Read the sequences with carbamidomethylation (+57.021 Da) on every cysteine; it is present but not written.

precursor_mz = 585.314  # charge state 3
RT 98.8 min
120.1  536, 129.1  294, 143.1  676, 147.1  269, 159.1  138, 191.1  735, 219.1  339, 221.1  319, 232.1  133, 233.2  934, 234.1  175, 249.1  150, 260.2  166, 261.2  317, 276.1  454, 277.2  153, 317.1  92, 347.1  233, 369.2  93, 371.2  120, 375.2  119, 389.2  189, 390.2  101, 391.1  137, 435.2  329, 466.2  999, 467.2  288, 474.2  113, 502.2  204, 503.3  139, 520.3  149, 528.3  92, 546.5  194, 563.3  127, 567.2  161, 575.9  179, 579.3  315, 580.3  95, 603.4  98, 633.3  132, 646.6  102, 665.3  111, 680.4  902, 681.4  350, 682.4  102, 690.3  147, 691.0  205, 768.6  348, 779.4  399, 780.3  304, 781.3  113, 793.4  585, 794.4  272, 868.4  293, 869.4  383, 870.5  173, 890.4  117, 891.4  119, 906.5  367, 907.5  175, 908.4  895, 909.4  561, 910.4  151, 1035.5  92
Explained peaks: 191.1 a2; 219.1 b2; 232.1 y2; 276.1 b3; 347.1 a4; 369.2 y3; 375.2 b4; 466.2 y4; 467.2 y4 13C; 579.3 y5; 580.3 y5 13C; 603.4 y11²⁺; 680.4 y6; 681.4 y6 13C; 690.3 y13²⁺; 768.6 y15²⁺; 793.4 y7; 794.4 y7 13C; 906.5 y8; 907.5 y8 13C; 1035.5 y9
Proposed peptides: {"SMGVSSGLELITLPHGR": "99%"}
Modifications: none | Calculated monoisotopic mass: 1752.9193 Da | Explained intensity: 40% | Bond coverage: 12 of 16 | Protein match: Breast cancer anti-estrogen resistance protein 3 homolog (Bcar3, Q9QZK2) | Species: Mus musculus | Precursor neutral mass: 1752.920 Da | Order not shown by the fragments: S1-M2, G7-L8, G16-R17

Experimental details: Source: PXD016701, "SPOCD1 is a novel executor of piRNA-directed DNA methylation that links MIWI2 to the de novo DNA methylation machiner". This one is from Mus musculus. Proteolytic enzyme: trypsin. The measurements used Orbitrap Fusion Lumos as the mass spectrometer and HCD for fragmentation. Fragment m/z values are accurate only to about 0.5.